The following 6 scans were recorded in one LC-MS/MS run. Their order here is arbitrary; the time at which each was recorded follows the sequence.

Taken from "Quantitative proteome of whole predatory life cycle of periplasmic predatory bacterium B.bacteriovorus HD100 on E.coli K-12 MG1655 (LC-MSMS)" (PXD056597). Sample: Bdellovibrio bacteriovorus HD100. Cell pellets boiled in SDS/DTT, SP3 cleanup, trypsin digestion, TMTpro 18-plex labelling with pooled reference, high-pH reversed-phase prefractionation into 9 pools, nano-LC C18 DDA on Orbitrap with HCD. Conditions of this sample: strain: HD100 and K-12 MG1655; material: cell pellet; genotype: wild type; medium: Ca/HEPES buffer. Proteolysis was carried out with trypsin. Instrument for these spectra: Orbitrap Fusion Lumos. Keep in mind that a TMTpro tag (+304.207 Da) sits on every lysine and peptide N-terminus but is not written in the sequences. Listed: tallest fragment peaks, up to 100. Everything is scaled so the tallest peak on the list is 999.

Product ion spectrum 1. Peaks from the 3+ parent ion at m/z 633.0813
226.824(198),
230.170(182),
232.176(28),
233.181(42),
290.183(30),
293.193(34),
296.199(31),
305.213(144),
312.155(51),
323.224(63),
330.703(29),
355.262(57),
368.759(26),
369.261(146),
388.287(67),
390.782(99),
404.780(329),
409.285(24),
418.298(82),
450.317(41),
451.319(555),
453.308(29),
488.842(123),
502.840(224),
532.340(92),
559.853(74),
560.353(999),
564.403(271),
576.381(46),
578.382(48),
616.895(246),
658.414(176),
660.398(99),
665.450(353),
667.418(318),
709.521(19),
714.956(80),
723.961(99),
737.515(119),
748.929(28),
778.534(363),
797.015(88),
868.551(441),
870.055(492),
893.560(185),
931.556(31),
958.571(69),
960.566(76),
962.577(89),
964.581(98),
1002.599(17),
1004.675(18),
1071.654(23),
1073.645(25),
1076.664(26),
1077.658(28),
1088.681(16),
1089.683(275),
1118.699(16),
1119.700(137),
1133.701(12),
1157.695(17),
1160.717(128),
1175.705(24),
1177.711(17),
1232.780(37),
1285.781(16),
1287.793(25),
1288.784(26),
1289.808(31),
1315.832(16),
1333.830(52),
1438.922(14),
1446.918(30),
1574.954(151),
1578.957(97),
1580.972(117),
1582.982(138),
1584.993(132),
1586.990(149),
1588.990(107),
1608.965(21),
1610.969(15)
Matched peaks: 451.32 y1; 564.40 y2; 665.45 y3; 778.53 y4; 893.56 y5; 1089.68 y7; 1160.72 y8; 737.52 b1; 369.26 b1^2; 404.78 b2^2; 453.31 b3^2; 1004.68 b4; 502.84 b4^2; 1119.70 b5; 560.35 b5^2; 1232.78 b6; 616.90 b6^2; 1333.83 b7; 667.42 b7^2; 1446.92 b8; 723.96 b8^2; 1315.83 b7-18; 658.41 b7-18^2; 714.96 b8-18^2; 709.52 a1; 312.16 internal-PVD; 305.21 tag ion
Best candidate: KAPVDITIK (prob. 99%)
Elution time: 64.8 minutes

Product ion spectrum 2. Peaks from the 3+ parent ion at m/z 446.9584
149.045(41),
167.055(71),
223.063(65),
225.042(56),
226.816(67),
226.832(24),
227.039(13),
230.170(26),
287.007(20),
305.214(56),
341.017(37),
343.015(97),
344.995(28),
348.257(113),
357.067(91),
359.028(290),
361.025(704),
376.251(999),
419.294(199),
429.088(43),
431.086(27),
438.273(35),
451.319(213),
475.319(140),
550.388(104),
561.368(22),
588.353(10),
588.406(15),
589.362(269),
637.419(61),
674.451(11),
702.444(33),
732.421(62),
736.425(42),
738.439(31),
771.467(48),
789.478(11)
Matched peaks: 451.32 y1; 550.39 y2; 637.42 y3; 376.25 b1; 475.32 b2; 589.36 b3; 702.44 b4; 789.48 b5; 771.47 b5-18; 348.26 a1; 561.37 a3; 674.45 a4; 305.21 tag ion
Best candidate: AVNLSVK (prob. 99%)
Elution time: 59.2 minutes

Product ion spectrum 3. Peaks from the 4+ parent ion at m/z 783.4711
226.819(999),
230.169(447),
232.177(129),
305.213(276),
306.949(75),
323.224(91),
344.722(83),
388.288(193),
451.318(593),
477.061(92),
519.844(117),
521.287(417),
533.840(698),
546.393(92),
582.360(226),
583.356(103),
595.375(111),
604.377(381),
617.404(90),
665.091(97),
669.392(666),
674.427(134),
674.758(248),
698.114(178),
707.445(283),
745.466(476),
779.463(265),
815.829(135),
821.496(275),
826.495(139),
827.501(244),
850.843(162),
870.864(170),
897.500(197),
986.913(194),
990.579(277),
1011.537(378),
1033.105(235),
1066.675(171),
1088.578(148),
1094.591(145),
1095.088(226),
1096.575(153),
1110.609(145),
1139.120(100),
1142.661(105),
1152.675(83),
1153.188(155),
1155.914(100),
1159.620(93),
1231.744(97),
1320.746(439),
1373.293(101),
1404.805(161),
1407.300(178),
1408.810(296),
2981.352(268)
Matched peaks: 451.32 y1; 582.36 y2; 669.39 y3; 897.50 y5; 1011.54 y6; 1110.61 y7; 1320.75 y9; 1033.11 y13^2; 870.86 y15^3; 521.29 b2; 1066.68 b4; 533.84 b4^2; 604.38 b8^3; 674.43 b10^3; 707.45 b11^3; 745.47 b12^3; 1231.74 b14^2; 821.50 b14^3; 546.39 internal-LK; 305.21 tag ion; 674.76 b10^3 isotope
Best candidate: TDLKPNTKPLVNIDSMK (prob. 99%)
Elution time: 70.3 minutes

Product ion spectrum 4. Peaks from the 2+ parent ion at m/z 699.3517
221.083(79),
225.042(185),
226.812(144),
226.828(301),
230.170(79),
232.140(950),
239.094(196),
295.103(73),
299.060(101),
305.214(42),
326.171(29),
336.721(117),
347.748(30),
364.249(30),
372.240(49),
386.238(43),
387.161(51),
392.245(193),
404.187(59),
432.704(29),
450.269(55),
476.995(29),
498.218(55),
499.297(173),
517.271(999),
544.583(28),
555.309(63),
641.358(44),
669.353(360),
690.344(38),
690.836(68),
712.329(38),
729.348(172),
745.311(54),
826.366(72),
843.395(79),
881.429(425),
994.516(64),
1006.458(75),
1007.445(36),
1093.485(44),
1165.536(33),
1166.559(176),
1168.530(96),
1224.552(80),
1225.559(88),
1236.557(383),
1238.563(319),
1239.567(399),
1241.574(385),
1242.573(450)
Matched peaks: 232.14 y2; 404.19 y4; 517.27 y5; 729.35 y7; 843.40 y8; 1006.46 y9; 392.25 b1; 555.31 b2; 669.35 b3; 881.43 b5; 994.52 b6; 1166.56 b8; 387.16 y4-17; 712.33 y7-17; 826.37 y8-17; 364.25 a1; 641.36 a3; 690.34 p-18^2; 690.84 p-17^2; 326.17 internal-PDL; 498.22 internal-PDLGD; 305.21 tag ion
Best candidate: SYNPDLGDGR (prob. 99%)
Elution time: 42.4 minutes

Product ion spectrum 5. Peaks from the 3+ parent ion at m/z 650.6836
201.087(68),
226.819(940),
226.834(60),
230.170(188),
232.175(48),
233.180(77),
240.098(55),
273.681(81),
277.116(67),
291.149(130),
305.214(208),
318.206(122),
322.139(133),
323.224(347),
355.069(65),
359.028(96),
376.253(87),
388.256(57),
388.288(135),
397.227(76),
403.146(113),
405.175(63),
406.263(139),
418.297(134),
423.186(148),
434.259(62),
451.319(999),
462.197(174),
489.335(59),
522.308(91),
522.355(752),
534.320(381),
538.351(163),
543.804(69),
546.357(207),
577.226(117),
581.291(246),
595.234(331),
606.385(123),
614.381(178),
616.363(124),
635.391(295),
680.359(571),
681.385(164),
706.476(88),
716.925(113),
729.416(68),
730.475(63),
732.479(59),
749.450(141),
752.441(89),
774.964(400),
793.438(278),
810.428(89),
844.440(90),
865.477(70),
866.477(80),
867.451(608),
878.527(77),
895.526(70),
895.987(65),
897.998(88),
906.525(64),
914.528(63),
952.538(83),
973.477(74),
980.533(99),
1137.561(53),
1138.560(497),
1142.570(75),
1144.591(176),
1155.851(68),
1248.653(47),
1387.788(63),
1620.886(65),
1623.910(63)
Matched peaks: 451.32 y1; 614.38 y2; 729.42 y3; 844.44 y4; 973.48 y5; 434.26 b1; 581.29 b2; 680.36 b3; 793.44 b4; 906.53 b5; 616.36 b3-64; 406.26 a1; 878.53 a5; 305.21 tag ion
Best candidate: EM[+15.9949]VLLAEDDYK (prob. 99%)
Elution time: 67.1 minutes

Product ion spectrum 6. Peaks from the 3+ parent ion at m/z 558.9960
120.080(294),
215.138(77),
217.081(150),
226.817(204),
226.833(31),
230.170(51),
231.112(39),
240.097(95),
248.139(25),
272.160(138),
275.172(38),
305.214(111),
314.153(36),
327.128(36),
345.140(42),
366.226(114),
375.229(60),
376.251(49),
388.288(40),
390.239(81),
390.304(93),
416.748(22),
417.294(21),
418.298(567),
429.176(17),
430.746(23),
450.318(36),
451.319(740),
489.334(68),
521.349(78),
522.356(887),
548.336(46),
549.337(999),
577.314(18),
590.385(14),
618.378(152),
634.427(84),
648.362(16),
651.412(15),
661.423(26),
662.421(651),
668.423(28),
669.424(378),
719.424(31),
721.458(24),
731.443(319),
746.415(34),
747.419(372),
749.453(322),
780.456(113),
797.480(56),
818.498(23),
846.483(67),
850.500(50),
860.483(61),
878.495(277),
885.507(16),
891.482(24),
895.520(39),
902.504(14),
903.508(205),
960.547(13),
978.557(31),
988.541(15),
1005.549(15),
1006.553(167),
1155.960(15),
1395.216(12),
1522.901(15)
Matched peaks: 451.32 y1; 522.36 y2; 669.42 y3; 797.48 y4; 418.30 b1; 549.34 b2; 662.42 b3; 749.45 b4; 878.50 b5; 1006.55 b6; 651.41 y3-18; 780.46 y4-17; 731.44 b4-18; 860.48 b5-18; 988.54 b6-18; 390.30 a1; 634.43 a3; 721.46 a4; 850.50 a5; 978.56 a6; 217.08 internal-SE; 327.13 internal-SEQ-18; 345.14 internal-SEQ; 120.08 F immonium; 305.21 tag ion
Best candidate: IMISEQFAK (prob. 99%)
Elution time: 74.9 minutes